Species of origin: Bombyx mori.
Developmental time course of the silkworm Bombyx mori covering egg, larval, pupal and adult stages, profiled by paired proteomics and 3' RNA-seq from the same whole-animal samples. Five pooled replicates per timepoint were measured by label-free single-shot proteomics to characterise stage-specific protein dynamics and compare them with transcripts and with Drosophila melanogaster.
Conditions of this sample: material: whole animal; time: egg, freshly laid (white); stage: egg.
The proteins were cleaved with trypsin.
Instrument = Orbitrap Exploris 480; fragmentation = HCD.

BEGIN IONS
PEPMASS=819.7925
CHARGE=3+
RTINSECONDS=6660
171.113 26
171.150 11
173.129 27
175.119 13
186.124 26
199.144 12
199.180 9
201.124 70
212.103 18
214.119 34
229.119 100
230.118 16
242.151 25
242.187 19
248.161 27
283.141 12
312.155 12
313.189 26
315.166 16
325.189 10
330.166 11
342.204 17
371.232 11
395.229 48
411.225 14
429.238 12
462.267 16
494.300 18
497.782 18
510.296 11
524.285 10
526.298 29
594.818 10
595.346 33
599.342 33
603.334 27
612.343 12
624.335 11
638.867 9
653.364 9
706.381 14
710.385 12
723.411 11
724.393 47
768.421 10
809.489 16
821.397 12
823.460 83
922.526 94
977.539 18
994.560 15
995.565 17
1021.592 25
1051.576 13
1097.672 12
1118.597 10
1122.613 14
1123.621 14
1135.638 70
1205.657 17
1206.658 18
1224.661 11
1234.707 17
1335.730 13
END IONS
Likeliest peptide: VELKEPLNAGATVNVVVETVFTK (near certain)
Mods: none
Monoisotopic mass: 2456.3526 Da
Precursor mass error: +1.2 ppm
Share of listed intensity explained: 84%
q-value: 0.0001
Protein's organism: Bombyx mori
Stretches of unproven order: V1-E2, K4-E5, P6-L7, T22-K23
Ion assignments:
- 171.15: int. VV-CO
- 186.12: int. VN-CO
- 199.14: int. VV
- 201.12: a2
- 214.12: int. VN
- 229.12: b2
- 242.19: int. LK
- 248.16: y2
- 312.16: int. VET-H2O
- 313.19: int. VNV
- 315.17: int. TVN
- 325.19: int. PLN
- 330.17: int. VET
- 342.20: b3
- 371.23: int. ELK
- 395.23: y3
- 429.24: int. VVET
- 462.27: b8²⁺
- 494.30: y4
- 497.78: b9²⁺
- 524.29: int. PLNAGA
- 526.30: b10²⁺
- 595.35: y5
- 599.34: b5
- 603.33: b12-H2O²⁺
- 612.34: b12²⁺
- 653.36: b13-NH3²⁺
- 706.38: y6-H2O
- 710.39: b14-NH3²⁺
- 723.41: y14-H2O²⁺
- 724.39: y6
- 768.42: b15²⁺
- 809.49: b7
- 823.46: y7
- 922.53: y8
- 977.54: b9-NH3
- 994.56: b9
- 995.57: b9 iso1
- 1021.59: y9
- 1051.58: b10
- 1118.60: y10-NH3
- 1122.61: b11
- 1123.62: b11 iso1
- 1135.64: y10
- 1205.66: b12-H2O
- 1206.66: b12-NH3
- 1234.71: y11
- 1335.73: y12